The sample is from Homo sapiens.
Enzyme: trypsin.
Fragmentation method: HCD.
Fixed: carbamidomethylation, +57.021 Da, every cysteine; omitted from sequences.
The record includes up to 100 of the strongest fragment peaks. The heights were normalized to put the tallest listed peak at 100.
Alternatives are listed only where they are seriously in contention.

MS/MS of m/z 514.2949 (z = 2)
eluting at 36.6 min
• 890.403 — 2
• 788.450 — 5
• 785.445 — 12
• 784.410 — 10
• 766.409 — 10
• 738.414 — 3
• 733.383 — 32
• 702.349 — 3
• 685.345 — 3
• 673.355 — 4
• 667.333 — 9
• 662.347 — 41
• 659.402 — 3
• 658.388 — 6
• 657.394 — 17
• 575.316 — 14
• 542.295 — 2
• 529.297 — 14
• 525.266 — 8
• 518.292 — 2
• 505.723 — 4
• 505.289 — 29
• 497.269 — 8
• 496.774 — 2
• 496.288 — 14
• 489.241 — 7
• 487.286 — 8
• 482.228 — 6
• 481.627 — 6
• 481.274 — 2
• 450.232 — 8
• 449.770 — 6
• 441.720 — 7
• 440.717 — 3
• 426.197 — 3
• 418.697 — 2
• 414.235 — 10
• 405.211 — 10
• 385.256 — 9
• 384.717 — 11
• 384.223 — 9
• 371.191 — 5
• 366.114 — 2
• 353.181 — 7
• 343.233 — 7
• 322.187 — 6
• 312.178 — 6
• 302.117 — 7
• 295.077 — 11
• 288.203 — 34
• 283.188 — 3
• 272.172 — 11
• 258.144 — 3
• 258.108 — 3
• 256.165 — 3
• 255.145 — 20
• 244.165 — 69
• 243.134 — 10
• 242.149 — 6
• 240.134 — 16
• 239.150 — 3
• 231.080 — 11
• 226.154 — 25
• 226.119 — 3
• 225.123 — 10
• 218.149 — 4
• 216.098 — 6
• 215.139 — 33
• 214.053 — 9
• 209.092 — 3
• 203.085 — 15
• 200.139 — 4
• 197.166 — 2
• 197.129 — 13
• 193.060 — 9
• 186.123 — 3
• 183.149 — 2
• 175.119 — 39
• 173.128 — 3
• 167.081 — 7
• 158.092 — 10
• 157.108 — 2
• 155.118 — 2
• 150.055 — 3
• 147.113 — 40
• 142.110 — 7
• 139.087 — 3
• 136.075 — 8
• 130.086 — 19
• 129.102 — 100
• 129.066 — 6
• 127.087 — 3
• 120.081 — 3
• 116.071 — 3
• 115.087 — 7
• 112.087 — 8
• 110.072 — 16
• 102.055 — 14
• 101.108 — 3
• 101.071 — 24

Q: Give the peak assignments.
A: 147.11 = y1, 244.17 = y2, 343.23 = y3, 529.30 = y5, 657.39 = y6, 785.45 = y7, 449.77 = y8^2+, 243.13 = b2, 371.19 = b3, 685.35 = b6, 784.41 = b7, 129.10 = y1-18, 130.09 = y1-17, 226.15 = y2-18, 384.22 = y7-18^2+, 384.72 = y7-17^2+, 225.12 = b2-18, 353.18 = b3-18, 481.27 = b4-18, 667.33 = b6-18, 766.41 = b7-18, 102.06 = a1, 215.14 = a2, 505.29 = p-18^2+, 414.24 = int KGEV, 101.07 = imm Q, 101.11 = imm K

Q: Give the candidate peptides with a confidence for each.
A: ELQKGEVPK
Est. probability: 99%

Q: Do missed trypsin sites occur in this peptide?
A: The peptide has 1, after K4.

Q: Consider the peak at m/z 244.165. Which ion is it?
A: The ion y2 accounts for m/z 244.165: the last 2 residues (PK), charge 1+.

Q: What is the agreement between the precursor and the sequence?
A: Computed m/z 514.2928, giving +4.2 ppm error.